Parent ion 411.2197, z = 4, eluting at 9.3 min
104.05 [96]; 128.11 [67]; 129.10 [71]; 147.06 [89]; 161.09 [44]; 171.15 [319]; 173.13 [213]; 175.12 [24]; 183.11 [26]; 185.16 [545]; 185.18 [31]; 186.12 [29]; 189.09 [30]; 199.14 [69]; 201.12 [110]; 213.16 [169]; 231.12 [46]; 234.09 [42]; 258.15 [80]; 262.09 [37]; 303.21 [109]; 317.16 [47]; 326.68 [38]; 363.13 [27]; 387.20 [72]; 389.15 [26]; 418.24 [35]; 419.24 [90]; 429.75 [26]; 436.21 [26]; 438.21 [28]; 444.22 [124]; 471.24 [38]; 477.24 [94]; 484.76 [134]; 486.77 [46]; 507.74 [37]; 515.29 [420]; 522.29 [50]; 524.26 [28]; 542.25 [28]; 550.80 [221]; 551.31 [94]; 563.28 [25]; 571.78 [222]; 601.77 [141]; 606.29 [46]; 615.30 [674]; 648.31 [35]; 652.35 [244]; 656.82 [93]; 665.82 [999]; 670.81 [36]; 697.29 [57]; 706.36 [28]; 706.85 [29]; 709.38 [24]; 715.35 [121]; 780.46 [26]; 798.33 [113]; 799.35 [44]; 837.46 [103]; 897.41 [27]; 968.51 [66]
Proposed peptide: IVVTSC[Propionamide]MGKHPDRK
Confidence: highly likely
Formula: C69H120N22O20S2
Calculated mass: 1640.8491 Da
Error: +0.4 ppm
Share of listed intensity explained: 78%
From protein: Large ribosomal subunit protein uL5 (rplE, B2UQM3)
Protein's organism: Akkermansia muciniphila
Order not shown by the fragments: I1-V2, G8-K9, R13-K14
Identified fragments: 104.05 is immonium M, 129.10 is y1-H2O+, 161.09 is int. TS-CO, 171.15 is int. VV-CO, 173.13 is int. VT-CO, 183.11 is int. VT-H2O, 185.16 is a2+, 186.12 is int. GK, 189.09 is int. TS, 199.14 is int. VV, 201.12 is int. VT, 213.16 is b2+, 234.09 is int. SC[Propionamide]-CO, 258.15 is y4++, 262.09 is int. SC[Propionamide], 303.21 is y2+, 317.16 is int. MGK, 326.68 is y5++, 418.24 is y3+, 419.24 is y7++, 444.22 is y11+++, 477.24 is y12+++, 484.76 is y8++, 515.29 is y4+, 571.78 is y9++, 606.29 is y10-H2O++, 615.30 is y10++, 652.35 is y5+, 656.82 is y11-H2O++, 665.82 is y11++, 706.85 is y12-NH3++, 715.35 is y12++, 837.46 is y7+, 968.51 is y8+

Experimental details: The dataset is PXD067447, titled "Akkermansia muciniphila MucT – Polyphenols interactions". The sample was taken from Akkermansia muciniphila ATCC BAA-835. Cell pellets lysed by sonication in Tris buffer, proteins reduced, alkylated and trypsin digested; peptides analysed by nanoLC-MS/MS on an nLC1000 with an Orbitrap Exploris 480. Sample conditions: strain: MucT (ATCC BAA-835); material: cells; medium: basal medium; treatment: vehicle control; time: 12 h. Digestion enzyme: trypsin. Measured on Orbitrap Exploris 480 (HCD).